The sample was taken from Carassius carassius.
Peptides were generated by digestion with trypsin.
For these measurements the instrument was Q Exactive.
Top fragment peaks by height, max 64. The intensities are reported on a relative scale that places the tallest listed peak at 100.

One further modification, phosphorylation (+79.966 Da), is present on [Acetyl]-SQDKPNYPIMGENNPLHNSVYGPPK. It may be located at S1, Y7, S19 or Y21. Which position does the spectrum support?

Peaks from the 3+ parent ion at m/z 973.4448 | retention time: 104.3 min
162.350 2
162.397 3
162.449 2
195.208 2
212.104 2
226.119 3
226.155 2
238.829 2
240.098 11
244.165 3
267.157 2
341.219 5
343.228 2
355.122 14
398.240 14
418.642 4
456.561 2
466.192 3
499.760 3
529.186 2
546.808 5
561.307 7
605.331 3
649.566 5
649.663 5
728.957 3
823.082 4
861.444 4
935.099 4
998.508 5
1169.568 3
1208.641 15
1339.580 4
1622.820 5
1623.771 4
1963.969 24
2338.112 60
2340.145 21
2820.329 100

Compatible with y(21)²⁺ at 1169.568 and y(21) at 2338.112: S1. Not compatible: Y7. The assignment to S1 agrees with y(11) at 1208.641, y(18) at 1963.969 and y(21) at 2338.112, while the assignment to S19 does not. The ion evidence from y(11) at 1208.641, y(18) at 1963.969 and y(21) at 2338.112 matches a modified S1 and not a modification on Y21. The site of modification is S1; the peptide is [Acetyl]-S[Phospho]QDKPNYPIMGENNPLHNSVYGPPK.

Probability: 0.99
Fragment ions:
212.10 internal PN
226.16 y(2)-H2O
240.10 b(2)-H3PO4
244.17 y(2)
341.22 y(3)
355.12 b(3)-H3PO4
398.24 y(4)
499.76 y(9)²⁺
561.31 y(5)
861.44 y(8)
998.51 y(9)
1169.57 y(21)²⁺
1208.64 y(11)
1963.97 y(18)
2338.11 y(21)